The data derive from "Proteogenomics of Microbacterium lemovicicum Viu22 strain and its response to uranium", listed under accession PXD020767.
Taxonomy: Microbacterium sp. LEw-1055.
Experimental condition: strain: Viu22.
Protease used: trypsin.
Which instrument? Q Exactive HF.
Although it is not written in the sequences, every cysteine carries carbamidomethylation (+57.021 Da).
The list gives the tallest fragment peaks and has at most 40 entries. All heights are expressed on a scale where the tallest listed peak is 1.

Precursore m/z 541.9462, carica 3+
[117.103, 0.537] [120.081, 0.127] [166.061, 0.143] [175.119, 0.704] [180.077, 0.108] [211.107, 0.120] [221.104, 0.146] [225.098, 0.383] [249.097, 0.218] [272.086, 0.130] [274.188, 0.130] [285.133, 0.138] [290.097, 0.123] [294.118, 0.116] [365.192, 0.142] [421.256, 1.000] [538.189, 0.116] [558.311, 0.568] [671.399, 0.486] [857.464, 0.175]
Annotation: imm. F at 120.081, y1 at 175.119, b2-NH3 at 211.107, internal-HS at 225.098, internal-SSD-H2O at 272.086, y2 at 274.188, internal-HF at 285.133, internal-SSD at 290.097, b3 at 365.192, y3 at 421.256, y4 at 558.311, y5 at 671.399, y7 at 857.464
Interpretation: VQHSSDLADIHFVR [very strong, 99%]
Molecular formula: C71H110N22O22 | Theoretical neutral mass: 1622.8165 Da | Bonds covered: 7 of 13 | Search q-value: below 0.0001 | Neutral mass: 1622.817 Da | Residues whose order the peaks leave open: V1-H3, S4-L7, A8-D9